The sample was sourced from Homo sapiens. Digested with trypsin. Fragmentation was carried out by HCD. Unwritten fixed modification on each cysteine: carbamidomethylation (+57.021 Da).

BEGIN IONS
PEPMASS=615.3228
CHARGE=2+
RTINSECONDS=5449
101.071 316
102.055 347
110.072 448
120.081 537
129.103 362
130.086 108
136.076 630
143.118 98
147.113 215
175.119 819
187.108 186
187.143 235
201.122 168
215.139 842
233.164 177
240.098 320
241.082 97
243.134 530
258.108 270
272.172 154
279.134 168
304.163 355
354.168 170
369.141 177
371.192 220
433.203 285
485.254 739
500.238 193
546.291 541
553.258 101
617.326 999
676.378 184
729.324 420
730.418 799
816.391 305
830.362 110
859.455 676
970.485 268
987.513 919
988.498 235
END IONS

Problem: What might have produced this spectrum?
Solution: LEQELALEER (probable)

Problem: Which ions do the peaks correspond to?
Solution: Imm-Q at 101.071, Imm-E at 102.055, y1 at 175.119, a2 at 215.139, int(EQ-H2O) at 240.098, b2 at 243.134, int(EQ) at 258.108, y2 at 304.163, b3-NH3 at 354.168, b3 at 371.192, y3 at 433.203, y8-H2O²⁺ at 485.254, b4 at 500.238, y4 at 546.291, y5 at 617.326, y6 at 730.418, y7 at 859.455, y8-NH3 at 970.485, y8 at 987.513

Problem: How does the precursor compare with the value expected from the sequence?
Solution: m/z calculated: 615.3222. Resulting error: +0.9 ppm.

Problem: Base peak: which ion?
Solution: m/z 617.326 is labelled y5, which refers to the last 5 residues (ALEER), charge 1+.

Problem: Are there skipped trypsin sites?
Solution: None were missed.

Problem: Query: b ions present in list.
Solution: b2, b3 and b4.